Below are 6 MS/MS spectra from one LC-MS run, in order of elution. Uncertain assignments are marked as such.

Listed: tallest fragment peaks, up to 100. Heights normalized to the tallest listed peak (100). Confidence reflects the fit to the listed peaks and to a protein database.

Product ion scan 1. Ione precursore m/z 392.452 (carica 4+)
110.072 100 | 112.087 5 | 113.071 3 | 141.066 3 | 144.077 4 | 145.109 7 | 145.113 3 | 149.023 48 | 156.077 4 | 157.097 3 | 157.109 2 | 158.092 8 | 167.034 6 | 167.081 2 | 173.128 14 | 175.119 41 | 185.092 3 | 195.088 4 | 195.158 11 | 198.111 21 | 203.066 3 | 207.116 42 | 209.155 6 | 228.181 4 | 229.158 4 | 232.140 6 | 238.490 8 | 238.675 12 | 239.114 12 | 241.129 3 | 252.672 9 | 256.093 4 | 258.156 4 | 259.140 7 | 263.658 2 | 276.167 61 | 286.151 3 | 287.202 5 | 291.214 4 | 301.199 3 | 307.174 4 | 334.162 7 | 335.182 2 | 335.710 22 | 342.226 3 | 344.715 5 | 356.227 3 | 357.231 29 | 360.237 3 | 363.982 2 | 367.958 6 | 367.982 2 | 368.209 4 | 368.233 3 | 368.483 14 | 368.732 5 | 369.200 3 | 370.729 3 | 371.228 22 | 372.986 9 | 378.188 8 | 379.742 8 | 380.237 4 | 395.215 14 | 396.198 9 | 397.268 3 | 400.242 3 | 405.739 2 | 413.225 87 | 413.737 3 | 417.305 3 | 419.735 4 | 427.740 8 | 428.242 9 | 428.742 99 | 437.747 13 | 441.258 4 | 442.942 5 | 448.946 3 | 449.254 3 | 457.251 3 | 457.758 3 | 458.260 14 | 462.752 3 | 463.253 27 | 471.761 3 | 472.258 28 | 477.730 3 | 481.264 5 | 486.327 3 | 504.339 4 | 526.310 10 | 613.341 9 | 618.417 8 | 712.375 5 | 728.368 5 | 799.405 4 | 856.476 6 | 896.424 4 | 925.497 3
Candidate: [+144.1021]-K[+144.1021]SPS[+79.9663]ADSIHTR
Certainty: firm
Modifications: an iTRAQ 4-plex tag on the N-terminus, an iTRAQ 4-plex tag on K1 and phosphorylation on S4
Measured neutral mass: 1565.779 Da
Order taken from the database: none
Ions assigned: 175.12 -> y1 +R | 276.17 -> y2 +T | 413.23 -> y3 +H | 207.12 -> y3++ | 526.31 -> y4 +I | 263.66 -> y4++ | 613.34 -> y5 +S | 307.17 -> y5++ | 728.37 -> y6 +D | 799.41 -> y7 +A | 417.31 -> b1 +[+144.1021]-K[+144.1021] | 209.16 -> b1++ | 504.34 -> b2 +S | 252.67 -> b2++ | 301.20 -> b3++ +P | 477.73 -> b6++ +S[+79.9663]AD | 157.11 -> y1-H2O | 158.09 -> y1-NH3 | 258.16 -> y2-H2O | 259.14 -> y2-NH3 | 395.22 -> y3-H2O | 396.20 -> y3-NH3 | 198.11 -> y3-H2O++ | 486.33 -> b2-H2O | 335.71 -> b4-H3PO4++ | 371.23 -> b5-H3PO4++ | 856.48 -> b6-H3PO4 | 428.74 -> b6-H3PO4++ | 472.26 -> b7-H3PO4++ | 367.96 -> prec-H3PO4++++ | 157.10 -> internal SP-CO | 167.08 -> internal SP-H2O | 185.09 -> internal SP | 203.07 -> internal DS | 239.11 -> internal HT | 110.07 -> imm. H | 112.09 -> imm. R-NH3 | 145.11 -> cleaved tag | 368.21 -> prec-H3PO4++++ M+1

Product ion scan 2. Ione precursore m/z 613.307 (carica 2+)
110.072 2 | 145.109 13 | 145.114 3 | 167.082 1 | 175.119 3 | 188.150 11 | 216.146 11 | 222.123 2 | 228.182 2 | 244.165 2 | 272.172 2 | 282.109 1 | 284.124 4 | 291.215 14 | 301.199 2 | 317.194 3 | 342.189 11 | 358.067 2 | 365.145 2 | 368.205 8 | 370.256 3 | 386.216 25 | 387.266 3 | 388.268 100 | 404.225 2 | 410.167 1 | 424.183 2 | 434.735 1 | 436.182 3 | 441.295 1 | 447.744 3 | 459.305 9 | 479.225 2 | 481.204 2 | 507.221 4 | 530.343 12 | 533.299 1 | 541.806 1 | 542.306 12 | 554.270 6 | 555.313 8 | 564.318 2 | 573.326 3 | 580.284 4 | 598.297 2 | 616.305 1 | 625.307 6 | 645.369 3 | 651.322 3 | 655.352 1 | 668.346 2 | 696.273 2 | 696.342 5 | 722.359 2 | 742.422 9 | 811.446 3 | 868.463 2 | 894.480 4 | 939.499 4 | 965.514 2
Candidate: [+144.1021]-ATS[+79.9663]PDAAPK[+144.1021]
Certainty: firm
Modifications: an iTRAQ 4-plex tag on the N-terminus, phosphorylation on S3 and an iTRAQ 4-plex tag on K9
Measured neutral mass: 1224.599 Da
Order taken from the database: none
Ions assigned: 291.22 -> y1 +K[+144.1021] | 388.27 -> y2 +P | 459.31 -> y3 +A | 530.34 -> y4 +A | 645.37 -> y5 +D | 742.42 -> y6 +P | 216.15 -> b1 +[+144.1021]-A | 317.19 -> b2 +T | 696.27 -> b5 +S[+79.9663]PD | 370.26 -> y2-H2O | 441.30 -> y3-H2O | 811.45 -> y7-H3PO4 | 386.22 -> b3-H3PO4 | 598.30 -> b5-H3PO4 | 188.15 -> a1 | 564.32 -> prec-H3PO4++ | 284.12 -> internal PDA | 145.11 -> cleaved tag

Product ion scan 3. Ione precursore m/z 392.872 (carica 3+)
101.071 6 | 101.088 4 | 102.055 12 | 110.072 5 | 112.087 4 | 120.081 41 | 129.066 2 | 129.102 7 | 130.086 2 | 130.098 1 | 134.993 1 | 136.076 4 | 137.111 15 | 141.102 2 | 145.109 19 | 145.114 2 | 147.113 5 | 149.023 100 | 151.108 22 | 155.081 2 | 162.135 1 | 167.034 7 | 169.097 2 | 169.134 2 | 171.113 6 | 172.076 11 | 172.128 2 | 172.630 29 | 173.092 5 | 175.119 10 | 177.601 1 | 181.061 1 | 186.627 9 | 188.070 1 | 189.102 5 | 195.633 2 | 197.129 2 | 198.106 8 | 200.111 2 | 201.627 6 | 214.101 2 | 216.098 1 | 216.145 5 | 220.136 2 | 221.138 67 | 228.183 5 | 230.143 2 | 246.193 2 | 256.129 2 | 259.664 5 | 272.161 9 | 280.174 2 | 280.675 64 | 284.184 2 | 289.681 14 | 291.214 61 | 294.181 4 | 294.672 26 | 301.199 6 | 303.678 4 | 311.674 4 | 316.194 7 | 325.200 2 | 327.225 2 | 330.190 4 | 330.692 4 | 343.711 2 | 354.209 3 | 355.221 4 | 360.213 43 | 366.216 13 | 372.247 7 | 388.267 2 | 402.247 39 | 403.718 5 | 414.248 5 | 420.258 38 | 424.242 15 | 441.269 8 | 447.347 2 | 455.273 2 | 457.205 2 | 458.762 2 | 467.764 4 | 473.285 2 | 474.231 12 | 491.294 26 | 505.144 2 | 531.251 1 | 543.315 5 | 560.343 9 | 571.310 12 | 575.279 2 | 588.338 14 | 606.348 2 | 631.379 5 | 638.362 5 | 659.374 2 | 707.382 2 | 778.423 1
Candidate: [+144.1021]-RAS[+79.9663]FAEK[+144.1021]
Certainty: firm
Modifications: an iTRAQ 4-plex tag on the N-terminus, phosphorylation on S3 and an iTRAQ 4-plex tag on K7
Measured neutral mass: 1175.594 Da
Order taken from the database: none
Ions assigned: 291.21 -> y1 +K[+144.1021] | 420.26 -> y2 +E | 491.29 -> y3 +A | 638.36 -> y4 +F | 151.11 -> b1++ +[+144.1021]-R | 372.25 -> b2 +A | 186.63 -> b2++ | 402.25 -> y2-H2O | 201.63 -> y2-H2O++ | 473.29 -> y3-H2O | 707.38 -> y5-H3PO4 | 778.42 -> y6-H3PO4 | 355.22 -> b2-NH3 | 441.27 -> b3-H3PO4 | 221.14 -> b3-H3PO4++ | 588.34 -> b4-H3PO4 | 294.67 -> b4-H3PO4++ | 659.37 -> b5-H3PO4 | 330.19 -> b5-H3PO4++ | 360.21 -> prec-H3PO4+++ | 102.06 -> imm. E | 112.09 -> imm. R-NH3 | 120.08 -> imm. F | 145.11 -> cleaved tag

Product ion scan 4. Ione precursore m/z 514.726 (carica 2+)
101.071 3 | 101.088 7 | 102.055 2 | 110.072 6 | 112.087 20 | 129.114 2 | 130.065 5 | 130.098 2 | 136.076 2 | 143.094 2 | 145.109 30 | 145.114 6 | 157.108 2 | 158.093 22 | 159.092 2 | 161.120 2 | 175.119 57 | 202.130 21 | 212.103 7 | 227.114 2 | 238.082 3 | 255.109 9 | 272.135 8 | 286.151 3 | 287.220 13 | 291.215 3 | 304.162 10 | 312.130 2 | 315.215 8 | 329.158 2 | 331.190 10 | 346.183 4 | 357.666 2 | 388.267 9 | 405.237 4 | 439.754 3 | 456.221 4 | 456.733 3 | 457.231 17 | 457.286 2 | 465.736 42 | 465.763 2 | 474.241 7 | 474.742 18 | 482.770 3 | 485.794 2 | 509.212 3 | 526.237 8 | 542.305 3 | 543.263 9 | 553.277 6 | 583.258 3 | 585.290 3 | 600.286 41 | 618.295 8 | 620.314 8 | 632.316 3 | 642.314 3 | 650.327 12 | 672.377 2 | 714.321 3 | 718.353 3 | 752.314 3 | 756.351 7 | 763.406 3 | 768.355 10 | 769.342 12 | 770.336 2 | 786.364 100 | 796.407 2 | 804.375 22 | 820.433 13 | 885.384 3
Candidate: [+144.1021]-WGS[+79.9663]QGNR
Certainty: firm
Modifications: an iTRAQ 4-plex tag on the N-terminus and phosphorylation on S3
Measured neutral mass: 1027.437 Da
Order taken from the database: G2-S3, G5-N6
Ions assigned: 175.12 -> y1 +R | 346.18 -> y3 +GN | 474.24 -> y4 +Q | 331.19 -> b1 +[+144.1021]-W | 157.11 -> y1-H2O | 158.09 -> y1-NH3 | 272.14 -> y2-NH3 | 329.16 -> y3-NH3 | 543.26 -> y5-H3PO4 | 600.29 -> y6-H3PO4 | 457.23 -> b3-H3PO4 | 585.29 -> b4-H3PO4 | 642.31 -> b5-H3PO4 | 756.35 -> b6-H3PO4 | 465.74 -> prec-H3PO4++ | 101.07 -> imm. Q | 112.09 -> imm. R-NH3 | 129.11 -> imm. R | 159.09 -> imm. W | 145.11 -> cleaved tag

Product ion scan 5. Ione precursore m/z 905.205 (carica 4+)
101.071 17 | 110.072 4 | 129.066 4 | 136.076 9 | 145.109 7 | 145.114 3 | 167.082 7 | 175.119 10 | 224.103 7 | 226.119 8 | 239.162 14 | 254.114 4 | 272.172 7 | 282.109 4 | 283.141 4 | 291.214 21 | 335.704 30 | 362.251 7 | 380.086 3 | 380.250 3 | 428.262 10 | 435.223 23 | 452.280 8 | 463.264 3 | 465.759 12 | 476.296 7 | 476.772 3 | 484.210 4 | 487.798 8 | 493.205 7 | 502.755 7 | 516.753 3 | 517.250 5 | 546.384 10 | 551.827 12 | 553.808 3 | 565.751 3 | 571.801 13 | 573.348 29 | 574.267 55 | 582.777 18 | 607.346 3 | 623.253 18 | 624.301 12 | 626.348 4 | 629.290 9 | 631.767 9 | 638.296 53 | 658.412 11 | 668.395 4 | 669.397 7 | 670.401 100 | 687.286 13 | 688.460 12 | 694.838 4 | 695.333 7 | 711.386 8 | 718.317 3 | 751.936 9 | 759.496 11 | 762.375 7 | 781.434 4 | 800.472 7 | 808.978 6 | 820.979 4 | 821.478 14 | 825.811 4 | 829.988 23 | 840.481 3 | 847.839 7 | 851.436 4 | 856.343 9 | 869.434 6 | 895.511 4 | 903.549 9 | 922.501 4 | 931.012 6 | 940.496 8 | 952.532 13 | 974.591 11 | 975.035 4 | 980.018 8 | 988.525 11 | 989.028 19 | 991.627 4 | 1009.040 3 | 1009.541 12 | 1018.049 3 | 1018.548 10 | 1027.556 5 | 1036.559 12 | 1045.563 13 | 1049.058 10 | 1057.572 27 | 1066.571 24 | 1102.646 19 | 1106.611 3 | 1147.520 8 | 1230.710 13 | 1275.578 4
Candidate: [+144.1021]-ANRAS[+79.9663]QDYDQLPSSSDGSQAPARPPK[+144.1021]PRPR
Certainty: good
Modifications: an iTRAQ 4-plex tag on the N-terminus, phosphorylation on S5 and an iTRAQ 4-plex tag on K26
Measured neutral mass: 3616.791 Da
Order taken from the database: A1-D7, Y8-D9, S15-D16, G17-A20, P21-R23, P24-R28
Ions assigned: 175.12 -> y1 +R | 272.17 -> y2 +P | 991.63 -> y7 | 658.41 -> y10++ +PAR | 829.99 -> y14++ | 931.01 -> y16++ +SD | 1018.05 -> y18++ +SS | 1066.57 -> y19++ +P | 711.39 -> y19+++ | 484.21 -> b7++ | 623.25 -> b9++ +YD | 687.29 -> b10++ +Q | 820.98 -> y14-H2O++ | 821.48 -> y14-NH3++ | 922.50 -> y16-NH3++ | 1009.04 -> y18-H2O++ | 1009.54 -> y18-NH3++ | 1057.57 -> y19-H2O++ | 626.35 -> b5-H3PO4 | 869.43 -> b7-H3PO4 | 435.22 -> b7-H3PO4++ | 516.75 -> b8-H3PO4++ | 1147.52 -> b9-H3PO4 | 574.27 -> b9-H3PO4++ | 1275.58 -> b10-H3PO4 | 638.30 -> b10-H3PO4++ | 694.84 -> b11-H3PO4++ | 101.07 -> imm. Q | 136.08 -> imm. Y | 145.11 -> cleaved tag

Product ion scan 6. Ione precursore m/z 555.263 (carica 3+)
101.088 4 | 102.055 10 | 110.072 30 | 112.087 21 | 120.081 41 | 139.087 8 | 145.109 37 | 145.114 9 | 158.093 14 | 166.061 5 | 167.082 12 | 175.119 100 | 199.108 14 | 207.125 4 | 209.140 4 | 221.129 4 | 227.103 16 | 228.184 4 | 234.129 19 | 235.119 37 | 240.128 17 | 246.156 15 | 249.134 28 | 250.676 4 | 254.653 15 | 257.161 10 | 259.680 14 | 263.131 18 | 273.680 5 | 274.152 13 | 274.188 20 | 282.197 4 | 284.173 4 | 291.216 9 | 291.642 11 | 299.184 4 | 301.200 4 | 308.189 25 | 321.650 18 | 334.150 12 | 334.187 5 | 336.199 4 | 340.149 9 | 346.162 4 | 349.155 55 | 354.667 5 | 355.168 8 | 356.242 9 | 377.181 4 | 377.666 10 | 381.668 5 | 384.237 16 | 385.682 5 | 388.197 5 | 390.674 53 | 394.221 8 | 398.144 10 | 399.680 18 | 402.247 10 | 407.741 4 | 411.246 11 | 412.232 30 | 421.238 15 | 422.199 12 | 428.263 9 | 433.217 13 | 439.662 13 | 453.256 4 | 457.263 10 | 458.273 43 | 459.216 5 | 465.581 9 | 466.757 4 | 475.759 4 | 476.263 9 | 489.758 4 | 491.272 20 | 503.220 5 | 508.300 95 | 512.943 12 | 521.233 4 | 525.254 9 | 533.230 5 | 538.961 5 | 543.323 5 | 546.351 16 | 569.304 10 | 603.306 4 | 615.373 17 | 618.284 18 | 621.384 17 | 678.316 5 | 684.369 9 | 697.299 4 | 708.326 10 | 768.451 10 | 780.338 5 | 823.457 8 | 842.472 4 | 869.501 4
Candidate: [+144.1021]-S[+79.9663]SSHGDTFLPHVR
Certainty: tentative
Lower-ranked matches: [+144.1021]-SSS[+79.9663]HGDTFLPHVR, speculative; [+144.1021]-SS[+79.9663]SHGDTFLPHVR, speculative
The site of the modification is ambiguous.
Measured neutral mass: 1662.767 Da
Ions assigned for the leading candidate: 175.12 -> y1 +R | 274.19 -> y2 +V | 411.25 -> y3 +H | 508.30 -> y4 +P | 254.65 -> y4++ | 621.38 -> y5 +L | 768.45 -> y6 +F | 869.50 -> y7 +T | 398.14 -> b6++ | 158.09 -> y1-NH3 | 257.16 -> y2-NH3 | 394.22 -> y3-NH3 | 491.27 -> y4-NH3 | 388.20 -> b3-H3PO4 | 525.25 -> b4-H3PO4 | 263.13 -> b4-H3PO4++ | 291.64 -> b5-H3PO4++ | 697.30 -> b6-H3PO4 | 349.16 -> b6-H3PO4++ | 399.68 -> b7-H3PO4++ | 439.66 -> b7-H2O++ | 334.19 -> internal PHV | 110.07 -> imm. H | 112.09 -> imm. R-NH3 | 120.08 -> imm. F | 145.11 -> cleaved tag

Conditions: This sample is of Mus musculus origin. Urea/thiourea lysis, reduction/alkylation, trypsin digestion, 4-plex iTRAQ labelling, phosphopeptide enrichment into single, multi and non-phosphorylated pools, offline HILIC fractionation (10 fractions), DDA on Q Exactive Plus. Sample conditions: material: primary astrocytes; extract: singly phosphorylated peptides; fraction: 2. Enzyme: trypsin.